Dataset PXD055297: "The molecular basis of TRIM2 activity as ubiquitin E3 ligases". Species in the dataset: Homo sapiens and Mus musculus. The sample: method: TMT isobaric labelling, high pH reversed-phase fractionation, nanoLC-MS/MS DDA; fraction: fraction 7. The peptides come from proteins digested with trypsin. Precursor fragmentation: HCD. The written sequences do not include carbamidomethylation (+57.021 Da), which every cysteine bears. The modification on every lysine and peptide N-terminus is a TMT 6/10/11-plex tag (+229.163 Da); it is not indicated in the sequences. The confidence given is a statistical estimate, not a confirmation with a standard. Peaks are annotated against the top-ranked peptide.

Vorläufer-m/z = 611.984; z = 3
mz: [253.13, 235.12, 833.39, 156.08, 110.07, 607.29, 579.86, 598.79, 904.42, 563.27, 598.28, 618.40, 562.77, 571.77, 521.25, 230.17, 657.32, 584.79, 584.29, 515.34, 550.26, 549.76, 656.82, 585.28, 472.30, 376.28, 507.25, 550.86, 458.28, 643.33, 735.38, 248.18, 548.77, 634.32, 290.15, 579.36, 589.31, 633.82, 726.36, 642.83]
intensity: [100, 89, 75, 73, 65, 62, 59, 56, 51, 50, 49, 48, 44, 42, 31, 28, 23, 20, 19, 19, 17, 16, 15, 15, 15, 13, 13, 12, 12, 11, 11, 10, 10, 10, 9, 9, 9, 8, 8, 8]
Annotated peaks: 156.08 y1, 253.13 y2, 458.28 b2, 833.39 b5, 904.42 b6, 521.25 b7(2+), 571.77 b8(2+), 607.29 b9(2+), 656.82 b10(2+), 235.12 y2-18, 562.77 b8-18(2+), 598.28 b9-18(2+), 110.07 immonium H, 230.17 whole tag, 563.27 b8-18(2+) isotope, 598.79 b9-18(2+) isotope, 657.32 b10(2+) isotope
Proposed peptide: VEMEDAHTAVVGIPH
Conf.: 99%
Could also be: none found
Theoretical neutral mass: 1832.9294 Da; Observed mass: 1832.930 Da; Termini: one end was not made by the enzyme; Order taken from the database: V1-E2, M3-D5, V11-I13